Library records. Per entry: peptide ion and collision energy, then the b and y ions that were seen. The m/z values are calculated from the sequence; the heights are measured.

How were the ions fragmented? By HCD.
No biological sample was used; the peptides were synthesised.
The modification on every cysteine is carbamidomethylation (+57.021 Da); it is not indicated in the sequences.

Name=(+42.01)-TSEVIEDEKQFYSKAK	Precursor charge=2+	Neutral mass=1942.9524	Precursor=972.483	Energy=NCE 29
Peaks
(147.113, 4) <y1>
(218.150, 16) <y2>
(346.245, 10) <y3>
(360.140, 89) <b3>
(433.277, 22) <y4>
(459.209, 100) <b4>
(572.293, 28) <b5>
(596.340, 14) <y5>
(622.320, 4) <y10++>
(686.841, 10) <y11++>
(701.335, 4) <b6>
(743.383, 42) <y12++>
(792.917, 15) <y13++>
(857.438, 7) <y14++>
(871.467, 15) <y7>
(899.431, 13) <b15++>
(900.954, 14) <y15++>
(999.562, 15) <y8>
(1128.605, 18) <y9>
(1201.558, 5) <b10>
(1243.632, 22) <y10>
(1348.627, 4) <b11>
(1372.674, 25) <y11>
(1485.758, 20) <y12>

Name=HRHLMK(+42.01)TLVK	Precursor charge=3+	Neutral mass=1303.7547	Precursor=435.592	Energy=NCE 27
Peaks
(147.113, 78) <y1>
(216.117, 9) <b3++>
(246.181, 11) <y2>
(272.659, 21) <b4++>
(294.167, 11) <b2>
(338.179, 4) <b5++>
(423.232, 40) <b6++>
(431.226, 19) <b3>
(437.775, 4) <y7++>
(460.313, 4) <y4>
(473.756, 100) <b7++>
(506.305, 3) <y8++>
(530.298, 84) <b8++>
(544.310, 11) <b4>
(579.832, 33) <b9++>
(584.355, 11) <y9++>
(630.419, 21) <y5>
(675.351, 9) <b5>
(761.459, 21) <y6>
(874.543, 4) <y7>
(946.504, 4) <b7>
(1059.588, 3) <b8>

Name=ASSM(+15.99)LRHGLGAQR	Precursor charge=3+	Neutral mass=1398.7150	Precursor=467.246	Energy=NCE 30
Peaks
(159.076, 24) <b2>
(175.119, 13) <y1>
(246.108, 1) <b3>
(303.178, 1) <y2>
(369.704, 9) <y7++>
(374.215, 6) <y3>
(400.198, 6) <b7++>
(428.708, 13) <b8++>
(431.236, 55) <y4>
(447.754, 22) <y8++>
(485.250, 5) <b9++>
(504.297, 34) <y9++>
(544.320, 14) <y5>
(577.814, 30) <y10++>
(601.342, 34) <y6>
(621.330, 100) <y11++>
(662.329, 8) <b6>
(664.846, 70) <y12++>
(738.401, 12) <y7>
(799.388, 1) <b7>

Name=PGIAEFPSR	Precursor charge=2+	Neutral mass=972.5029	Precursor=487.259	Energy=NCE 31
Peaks
(155.081, 75) <b2>
(175.119, 6) <y1>
(262.151, 1) <y2>
(268.166, 30) <b3>
(339.203, 8) <b4>
(359.204, 21) <y3>
(468.245, 5) <b5>
(506.272, 44) <y4>
(615.314, 2) <b6>
(635.315, 38) <y5>
(706.352, 100) <y6>
(819.436, 31) <y7>
(876.457, 90) <y8>

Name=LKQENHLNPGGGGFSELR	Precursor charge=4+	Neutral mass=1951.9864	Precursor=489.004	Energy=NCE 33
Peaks
(175.119, 18) <y1>
(242.186, 6) <b2>
(252.642, 5) <y4++>
(288.203, 53) <y2>
(326.177, 3) <y5++>
(326.510, 2) <b8+++>
(370.245, 2) <b3>
(375.698, 2) <b6++>
(377.868, 3) <b10+++>
(417.246, 27) <y3>
(432.240, 2) <b7++>
(488.746, 16) <y10++>
(489.262, 80) <b8++>
(504.278, 100) <y4>
(537.788, 2) <b9++>
(566.299, 6) <b10++>
(571.276, 1) <y16+++>
(594.810, 12) <b11++>
(623.320, 13) <b12++>
(651.346, 10) <y5>
(651.831, 23) <b13++>
(708.367, 5) <y6>
(725.365, 2) <b14++>
(750.389, 5) <b6>
(765.389, 4) <y7>
(822.410, 8) <y8>
(863.473, 3) <b7>
(879.432, 9) <y9>
(977.516, 11) <b8>
(1302.655, 1) <b13>